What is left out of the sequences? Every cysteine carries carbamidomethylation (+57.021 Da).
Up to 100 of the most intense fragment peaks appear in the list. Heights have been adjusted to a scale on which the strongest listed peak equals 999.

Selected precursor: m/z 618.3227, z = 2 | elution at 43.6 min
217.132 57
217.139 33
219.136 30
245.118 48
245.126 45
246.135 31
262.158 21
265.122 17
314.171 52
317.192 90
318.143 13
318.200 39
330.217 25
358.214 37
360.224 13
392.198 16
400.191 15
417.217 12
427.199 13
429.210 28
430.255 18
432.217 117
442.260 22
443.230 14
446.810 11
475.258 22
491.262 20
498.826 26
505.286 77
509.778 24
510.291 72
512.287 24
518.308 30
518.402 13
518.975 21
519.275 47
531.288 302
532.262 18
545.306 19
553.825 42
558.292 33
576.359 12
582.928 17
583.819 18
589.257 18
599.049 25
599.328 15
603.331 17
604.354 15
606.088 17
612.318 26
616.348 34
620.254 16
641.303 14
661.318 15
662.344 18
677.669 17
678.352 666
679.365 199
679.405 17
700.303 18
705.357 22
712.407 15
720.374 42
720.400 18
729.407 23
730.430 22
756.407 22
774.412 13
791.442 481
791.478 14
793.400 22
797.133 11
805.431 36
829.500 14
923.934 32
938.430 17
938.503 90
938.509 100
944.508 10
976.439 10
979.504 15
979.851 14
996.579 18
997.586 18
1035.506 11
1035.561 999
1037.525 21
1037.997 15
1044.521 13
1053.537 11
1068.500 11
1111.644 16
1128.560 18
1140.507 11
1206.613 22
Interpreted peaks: y3+ = 317.192, y4+ = 432.217, y5+ = 531.288, y6+ = 678.352, y7+ = 791.442, y8+ = 938.509, y9+ = 1035.561, b5+ = 558.292, b6+ = 705.357, y7-NH3+ = 774.412, y9-NH3++ = 509.778, b4-H2O+ = 427.199, PF-CO internal = 217.132, PF internal = 245.126, PFI internal = 358.214, IFV internal = 360.224, IFVD internal = 475.258
Leading candidate: AEPFIFVDAAR
Probability: 0.99
Mods: none; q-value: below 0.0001; Source protein: Heme:hemopexin-binding protein (CCNA_00639, A0A0H3C583); Organism: Caulobacter vibrioides; Precursor neutral mass: 1234.631 Da; Order not fixed by the main ion series: A1-E2, A9-R11

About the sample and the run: Organism(s): Caulobacter vibrioides NA1000. The sample: strain: NA1000; medium: PYE. Digest: trypsin. Data acquired on timsTOF Pro.